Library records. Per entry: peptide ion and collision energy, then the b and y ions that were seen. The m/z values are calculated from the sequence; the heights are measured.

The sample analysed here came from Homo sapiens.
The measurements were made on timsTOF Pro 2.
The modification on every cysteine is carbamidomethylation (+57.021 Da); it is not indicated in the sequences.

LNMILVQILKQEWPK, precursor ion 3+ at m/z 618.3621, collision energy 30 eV
228.134, int 39 b2
244.166, int 30 y2
359.175, int 50 b3
430.245, int 50 y3
472.259, int 50 b4
585.338, int 64 y9²⁺
585.343, int 36 b5
634.872, int 86 y10²⁺
684.411, int 30 b6
687.346, int 46 y5
691.414, int 51 y11²⁺
747.956, int 100 y12²⁺
813.476, int 75 y13²⁺
815.441, int 21 y6
870.497, int 75 y14²⁺
928.525, int 24 y7
1038.638, int 22 b9
1041.609, int 19 y8
1169.668, int 31 y9
1268.736, int 29 y10

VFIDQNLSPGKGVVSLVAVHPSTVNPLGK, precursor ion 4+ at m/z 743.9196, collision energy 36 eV
475.255, int 61 b4
603.314, int 48 b5
628.835, int 100 b12²⁺
659.878, int 33 y13²⁺
717.357, int 28 b6
809.470, int 46 y16²⁺
912.515, int 32 y9
917.473, int 60 b8
1028.599, int 73 y21²⁺
1072.115, int 52 y22²⁺
1223.179, int 59 b24²⁺

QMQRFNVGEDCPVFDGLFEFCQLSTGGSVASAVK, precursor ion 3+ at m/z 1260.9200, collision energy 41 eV
404.250, int 69 y4
475.287, int 56 y5
574.356, int 66 y6
661.388, int 42 y7
718.409, int 33 y8
775.431, int 35 y9
781.348, int 84 b13²⁺
876.479, int 65 y10
963.511, int 75 y11
979.488, int 68 y19²⁺
1070.983, int 100 b18²⁺
1110.536, int 47 y21²⁺
1204.653, int 43 y13
1205.537, int 12 b10
1209.038, int 76 b20²⁺
1364.684, int 21 y14
1619.247, int 49 y30²⁺
1689.255, int 58 b30²⁺

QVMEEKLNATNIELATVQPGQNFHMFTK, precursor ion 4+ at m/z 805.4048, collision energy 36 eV
228.134, int 19 b2
248.160, int 49 y2
359.175, int 35 b3
486.745, int 50 b8²⁺
526.269, int 38 y4
555.263, int 50 y9²⁺
603.790, int 91 y10²⁺
617.260, int 48 b5
629.808, int 51 b11²⁺
663.328, int 38 y5
667.819, int 100 y11²⁺
686.350, int 40 b12²⁺
745.355, int 45 b6
750.872, int 37 b13²⁺
767.877, int 47 y13²⁺
803.396, int 76 y14²⁺
807.414, int 64 b14²⁺
810.397, int 32 y6
858.439, int 21 b7
859.938, int 60 y15²⁺
924.440, int 10 y7
924.459, int 80 y16²⁺
942.990, int 22 b17²⁺
972.482, int 73 b8
981.001, int 31 y17²⁺
1038.023, int 44 y18²⁺
1043.519, int 39 b9
1052.498, int 18 y8
1109.520, int 29 y9
1144.567, int 36 b10
1181.086, int 63 y21²⁺
1206.572, int 25 y10
1258.610, int 12 b11
1334.631, int 32 y11
1366.197, int 30 y24²⁺
1500.736, int 9 b13
1536.750, int 20 b27²⁺
1605.784, int 28 y14

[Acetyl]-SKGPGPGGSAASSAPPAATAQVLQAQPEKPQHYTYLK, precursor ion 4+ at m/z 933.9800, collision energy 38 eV
315.166, int 46 b3
419.706, int 77 b10²⁺
455.225, int 75 b11²⁺
469.241, int 34 b5
498.741, int 76 b12²⁺
577.775, int 52 b14²⁺
623.315, int 51 b7
626.302, int 72 b15²⁺
680.336, int 60 b8
702.370, int 63 y11²⁺
710.347, int 67 b17²⁺
767.368, int 37 b9
838.405, int 55 b10
895.937, int 47 b21²⁺
909.442, int 44 b11
922.489, int 6 y15²⁺
945.471, int 44 b22²⁺
972.023, int 12 y16²⁺
996.474, int 52 b12
1036.052, int 48 y17²⁺
1071.571, int 53 y18²⁺
1083.506, int 16 b13
1122.095, int 58 y19²⁺
1154.544, int 100 b14
1157.613, int 32 y20²⁺
1241.658, int 89 y22²⁺
1290.184, int 82 y23²⁺
1325.703, int 64 y24²⁺
1419.686, int 8 b17

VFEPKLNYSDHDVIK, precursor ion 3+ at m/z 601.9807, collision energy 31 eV
247.144, int 52 b2
260.197, int 31 y2
306.179, int 61 y5²⁺
376.187, int 40 b3
545.762, int 27 y9²⁺
601.334, int 58 b5
602.304, int 69 y10²⁺
611.351, int 16 y5
665.825, int 29 b11²⁺
666.351, int 37 y11²⁺
714.419, int 13 b6
714.878, int 100 y12²⁺
723.338, int 59 b12²⁺
726.378, int 29 y6
772.873, int 42 b13²⁺
779.399, int 37 y13²⁺
813.410, int 28 y7
828.461, int 38 b7
852.933, int 66 y14²⁺
976.473, int 9 y8
1090.516, int 28 y9
1203.600, int 20 y10
1428.748, int 29 y12

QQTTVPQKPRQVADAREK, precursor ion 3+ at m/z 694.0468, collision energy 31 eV
257.124, int 71 b2
459.220, int 36 b4
503.294, int 55 y4
585.323, int 34 y10²⁺
689.358, int 31 y6
761.926, int 53 y13²⁺
783.400, int 51 b7
861.984, int 100 y15²⁺
912.508, int 76 y16²⁺
916.485, int 30 y8
976.537, int 74 y17²⁺

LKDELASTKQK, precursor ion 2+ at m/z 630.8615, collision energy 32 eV
357.213, int 100 b3
504.314, int 50 y4
591.346, int 70 y5
599.340, int 81 b5
662.383, int 64 y6
775.467, int 70 y7
904.510, int 24 y8
1019.537, int 49 y9
1114.610, int 73 b10

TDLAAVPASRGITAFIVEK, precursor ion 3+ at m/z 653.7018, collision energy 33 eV
217.082, int 37 b2
330.166, int 40 b3
375.224, int 18 y3
401.203, int 24 b4
472.240, int 24 b5
488.308, int 20 y4
571.309, int 14 b6
610.854, int 30 y11²⁺
635.376, int 11 y5
694.898, int 100 y13²⁺
706.413, int 15 y6
736.399, int 22 b15²⁺
739.398, int 28 b8
744.433, int 64 y14²⁺
779.951, int 99 y15²⁺
807.461, int 29 y7
815.470, int 86 y16²⁺
872.012, int 36 y17²⁺
929.525, int 25 y18²⁺
977.567, int 19 y9
982.532, int 25 b10
1039.553, int 15 b11
1291.737, int 12 y12
1388.790, int 8 y13
1629.932, int 2 y16

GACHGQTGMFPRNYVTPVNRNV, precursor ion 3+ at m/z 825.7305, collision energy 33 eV
611.235, int 59 b6
698.394, int 41 y6
712.283, int 52 b7
714.889, int 66 y12²⁺
799.442, int 48 y7
900.345, int 6 b9
1025.518, int 100 y18²⁺
1047.413, int 62 b10
1175.617, int 6 y10

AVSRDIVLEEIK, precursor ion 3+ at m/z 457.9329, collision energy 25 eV
265.140, int 34 b5²⁺
389.239, int 34 y3
479.776, int 74 y8²⁺
518.282, int 43 y4
529.273, int 39 b5
601.343, int 54 y10²⁺
631.366, int 92 y5
642.357, int 42 b6
650.877, int 100 y11²⁺
730.435, int 40 y6
741.425, int 21 b7
854.509, int 40 b8
958.546, int 30 y8
983.552, int 5 b9

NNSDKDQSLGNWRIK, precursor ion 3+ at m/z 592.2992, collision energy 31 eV
229.093, int 31 b2
280.127, int 11 b5²⁺
316.125, int 20 b3
337.641, int 34 b6²⁺
358.714, int 41 y5²⁺
387.224, int 13 y6²⁺
416.298, int 35 y3
443.767, int 42 y7²⁺
487.283, int 38 y8²⁺
501.728, int 36 b9²⁺
530.239, int 8 b10²⁺
551.312, int 61 y9²⁺
559.247, int 24 b5
602.377, int 79 y4
608.825, int 54 y10²⁺
672.873, int 36 y11²⁺
674.274, int 28 b6
716.420, int 9 y5
730.386, int 43 y12²⁺
758.350, int 18 b13²⁺
773.442, int 67 y6
773.902, int 100 y13²⁺
802.333, int 26 b7
830.924, int 42 y14²⁺
886.526, int 6 y7
889.365, int 20 b8
973.558, int 19 y8
1002.449, int 25 b9
1101.616, int 30 y9

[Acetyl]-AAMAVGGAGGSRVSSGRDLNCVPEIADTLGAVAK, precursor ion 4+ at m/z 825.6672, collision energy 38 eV
316.133, int 45 b3
387.170, int 54 b4
388.255, int 30 y4
445.277, int 39 y5
479.782, int 46 y10²⁺
486.238, int 100 b5
543.260, int 55 b6
558.361, int 62 y6
592.830, int 17 y12²⁺
600.281, int 40 b7
659.409, int 48 y7
671.318, int 36 b8
728.340, int 21 b9
774.436, int 48 y8
779.401, int 30 y15²⁺
785.361, int 4 b10
815.392, int 27 b18²⁺
845.473, int 54 y9
872.393, int 22 b11
928.955, int 46 b20²⁺
958.557, int 61 y10
1008.971, int 35 b21²⁺
1043.533, int 28 y20²⁺
1058.505, int 56 b22²⁺
1087.599, int 26 y11
1127.563, int 43 b13
1136.584, int 24 y22²⁺
1171.552, int 20 b24²⁺
1184.652, int 63 y12
1371.650, int 20 b28²⁺